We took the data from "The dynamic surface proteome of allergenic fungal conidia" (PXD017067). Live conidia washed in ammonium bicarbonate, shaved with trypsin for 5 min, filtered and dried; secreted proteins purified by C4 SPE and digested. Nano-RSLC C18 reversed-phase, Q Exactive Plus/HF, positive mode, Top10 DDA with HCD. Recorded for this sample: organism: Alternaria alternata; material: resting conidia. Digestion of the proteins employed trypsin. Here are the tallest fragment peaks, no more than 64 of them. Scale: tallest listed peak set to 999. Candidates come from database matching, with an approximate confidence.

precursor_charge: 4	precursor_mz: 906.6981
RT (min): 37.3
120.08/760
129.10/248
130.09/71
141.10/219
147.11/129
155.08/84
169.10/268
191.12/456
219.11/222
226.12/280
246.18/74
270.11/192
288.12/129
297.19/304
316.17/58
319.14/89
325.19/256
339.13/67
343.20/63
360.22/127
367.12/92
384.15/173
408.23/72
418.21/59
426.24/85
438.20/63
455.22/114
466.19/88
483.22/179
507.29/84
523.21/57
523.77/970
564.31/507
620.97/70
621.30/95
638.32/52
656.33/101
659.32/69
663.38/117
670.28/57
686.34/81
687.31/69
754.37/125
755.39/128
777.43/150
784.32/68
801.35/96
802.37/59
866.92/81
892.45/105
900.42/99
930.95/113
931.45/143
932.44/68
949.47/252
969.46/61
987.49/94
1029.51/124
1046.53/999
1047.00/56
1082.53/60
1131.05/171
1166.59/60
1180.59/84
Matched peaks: 147.11 y1, 246.18 y2, 360.22 y3, 507.29 y4, 564.31 y5, 663.38 y6, 777.43 y7, 892.45 y8, 949.47 y9, 1046.53 y10, 523.77 y10^2, 219.11 b2, 316.17 b3, 129.10 y1-18, 130.09 y1-17, 343.20 y3-17, 932.44 y9-17, 1029.51 y10-17, 191.12 a2, 141.10 int(AP-28), 155.08 int(PG), 169.10 int(AP), 226.12 int(PAG), 270.11 int(PGD), 288.12 int(TEG), 319.14 int(GFN), 325.19 int(PAGV), 384.15 int(PGDN), 418.21 int(NVGF), 426.24 int(PAGVT), 483.22 int(PGDNV), 120.08 F immonium
Top hit: FAPAGVTTEVKSVEMHHEQLTEGVPGDNVGFNVK [strong]
Modifications: none
Formula: C159H247N43O52S
Calculated monoisotopic mass: 3622.7726 Da
Explained intensity: 72%
Backbone bonds with an ion: 12 of 33
Neutral mass: 3622.763 Da
Cleavage: one end was not made by the enzyme